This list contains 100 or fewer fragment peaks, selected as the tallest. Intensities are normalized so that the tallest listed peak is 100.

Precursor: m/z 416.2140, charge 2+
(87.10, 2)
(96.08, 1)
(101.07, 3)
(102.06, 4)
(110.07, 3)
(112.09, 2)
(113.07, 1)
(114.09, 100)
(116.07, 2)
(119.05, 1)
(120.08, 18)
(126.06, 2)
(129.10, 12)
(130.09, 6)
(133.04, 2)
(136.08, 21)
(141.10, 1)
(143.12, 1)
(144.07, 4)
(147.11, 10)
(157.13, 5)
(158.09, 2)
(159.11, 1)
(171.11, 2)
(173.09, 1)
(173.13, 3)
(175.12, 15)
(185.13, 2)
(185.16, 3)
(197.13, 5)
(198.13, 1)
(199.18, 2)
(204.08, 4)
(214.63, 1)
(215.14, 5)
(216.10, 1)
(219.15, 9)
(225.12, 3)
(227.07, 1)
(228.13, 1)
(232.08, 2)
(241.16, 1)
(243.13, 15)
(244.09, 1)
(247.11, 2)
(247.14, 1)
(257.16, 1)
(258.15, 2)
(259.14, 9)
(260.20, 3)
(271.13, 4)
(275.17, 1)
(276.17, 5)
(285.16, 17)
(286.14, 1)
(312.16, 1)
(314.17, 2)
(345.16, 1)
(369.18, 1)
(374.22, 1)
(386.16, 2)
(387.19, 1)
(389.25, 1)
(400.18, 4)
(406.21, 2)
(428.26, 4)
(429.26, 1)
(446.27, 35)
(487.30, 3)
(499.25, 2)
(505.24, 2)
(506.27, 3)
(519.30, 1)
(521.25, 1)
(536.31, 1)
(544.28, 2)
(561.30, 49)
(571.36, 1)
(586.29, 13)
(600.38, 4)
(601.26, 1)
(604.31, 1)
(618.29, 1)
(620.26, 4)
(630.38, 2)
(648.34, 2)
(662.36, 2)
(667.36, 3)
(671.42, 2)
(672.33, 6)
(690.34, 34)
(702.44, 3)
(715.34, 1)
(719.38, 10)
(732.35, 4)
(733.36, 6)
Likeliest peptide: [Acetyl]-VEDGLTR, 0.85
Mods: acetylation on the N-terminus
Molecular formula: C34H58N10O14
Calculated monoisotopic mass: 830.4134 Da
Intensity explained: 55%
Bond coverage: 6 of 6
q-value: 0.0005
Measured neutral mass: 830.413 Da
Order not shown by the fragments: none
What each peak is: Imm-E 102.06, Imm-R-NH3 112.09, a1 114.09, internal GL-CO 143.12, y1-NH3 158.09, internal GL 171.11, y1 175.12, internal LT-H2O 197.13, y4-H2O++ 214.63, internal LT 215.14, a2 243.13, y2-NH3 259.14, b2 271.13, y2 276.17, internal DGL 286.14, b3 386.16, internal DGLT 387.19, y3 389.25, y4-H2O 428.26, y4 446.27, y5-NH3 544.28, y5 561.30, y6-H2O 672.33, y6 690.34

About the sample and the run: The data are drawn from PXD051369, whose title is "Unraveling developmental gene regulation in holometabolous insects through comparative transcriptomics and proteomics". Derived from Bombyx mori. Experimental condition: material: whole animal; time: egg, freshly laid (white); stage: egg. The digest was prepared with trypsin. Fragment spectra were generated by HCD and measured on Orbitrap Exploris 480.